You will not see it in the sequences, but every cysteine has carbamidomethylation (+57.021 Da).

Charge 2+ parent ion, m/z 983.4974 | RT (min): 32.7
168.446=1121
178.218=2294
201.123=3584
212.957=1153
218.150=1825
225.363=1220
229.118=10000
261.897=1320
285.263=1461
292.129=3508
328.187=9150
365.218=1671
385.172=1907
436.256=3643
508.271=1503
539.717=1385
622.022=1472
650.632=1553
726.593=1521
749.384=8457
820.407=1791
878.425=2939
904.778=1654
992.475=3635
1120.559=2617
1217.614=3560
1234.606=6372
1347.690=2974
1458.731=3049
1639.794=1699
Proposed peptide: DLVYQINKNEPSEAFAK
Assignment confidence: 0.99
PTMs: none; Theoretical neutral mass: 1964.9844 Da; Matched intensity: 77%; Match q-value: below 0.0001; Taxon: Flavobacterium johnsoniae
Assigned peaks:
168.446=1121 [?]
178.218=2294 [?]
201.123=3584 [a2]
212.957=1153 [?]
218.150=1825 [y2]
225.363=1220 [?]
229.118=10000 [b2]
261.897=1320 [?]
285.263=1461 [?]
292.129=3508 [internal-YQ]
328.187=9150 [b3]
365.218=1671 [y3]
385.172=1907 [internal-PSEA]
436.256=3643 [y4]
508.271=1503 [?]
539.717=1385 [?]
622.022=1472 [?]
650.632=1553 [?]
726.593=1521 [?]
749.384=8457 [y7]
820.407=1791 [?]
878.425=2939 [y8]
904.778=1654 [?]
992.475=3635 [y9]
1120.559=2617 [y10]
1217.614=3560 [b10]
1234.606=6372 [y11]
1347.690=2974 [y12]
1458.731=3049 [y13-17]
1639.794=1699 [?]

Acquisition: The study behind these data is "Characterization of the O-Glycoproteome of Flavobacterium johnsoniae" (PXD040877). The sample was prepared from Flavobacterium johnsoniae UW101. Sample conditions: strain: UW101; extract: SDS-PAGE gel bands, trypsin digest. Digested with trypsin. Which instrument? Orbitrap Fusion Lumos.